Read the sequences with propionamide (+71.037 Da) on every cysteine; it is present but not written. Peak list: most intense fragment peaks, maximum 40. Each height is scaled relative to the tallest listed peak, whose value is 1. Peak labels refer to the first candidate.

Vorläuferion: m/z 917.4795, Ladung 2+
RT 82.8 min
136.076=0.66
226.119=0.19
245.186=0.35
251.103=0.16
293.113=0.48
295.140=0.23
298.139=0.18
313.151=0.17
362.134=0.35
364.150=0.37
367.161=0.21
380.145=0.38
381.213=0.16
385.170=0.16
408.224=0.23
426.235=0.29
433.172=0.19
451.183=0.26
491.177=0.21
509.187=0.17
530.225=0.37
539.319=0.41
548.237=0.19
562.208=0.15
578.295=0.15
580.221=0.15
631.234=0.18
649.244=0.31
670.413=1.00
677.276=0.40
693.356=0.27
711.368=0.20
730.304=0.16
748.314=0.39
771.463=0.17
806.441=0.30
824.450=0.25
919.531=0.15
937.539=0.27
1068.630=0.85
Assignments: 245.186 y2, 670.413 y7, 771.463 y8, 1068.630 y11, 380.145 b3, 509.187 b4, 580.221 b5, 362.134 b3-H2O, 491.177 b4-H2O, 649.244 b6-H2O, 748.314 b7-H2O, 226.119 internal PAG, 251.103 internal SY, 293.113 internal YE, 313.151 internal PAGS, 364.150 internal YEA, 426.235 internal PAGSL, 451.183 internal SYEA, 539.319 internal PAGSLL, 136.076 imm Y
Assignment: ESYEASVPISTPAGSLLL (confidence 90%)
Modified residues: none; Chemical formula: C82H132N18O29; Mass error: +2.0 ppm; Intensity explained: 62%; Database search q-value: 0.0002; Protein match: Cadherin-16 (CDH16, Q5E9G7); Organism: Bos taurus; Termini: one end was not made by the enzyme

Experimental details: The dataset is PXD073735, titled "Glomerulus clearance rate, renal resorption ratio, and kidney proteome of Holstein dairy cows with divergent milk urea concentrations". Derived from Bos taurus. Sample conditions: strain: German Holstein; material: kidney cortex and medulla; medium: total mixed ration, 15% crude protein. Digestion of the proteins employed trypsin. Instrument of acquisition: Q Exactive HF.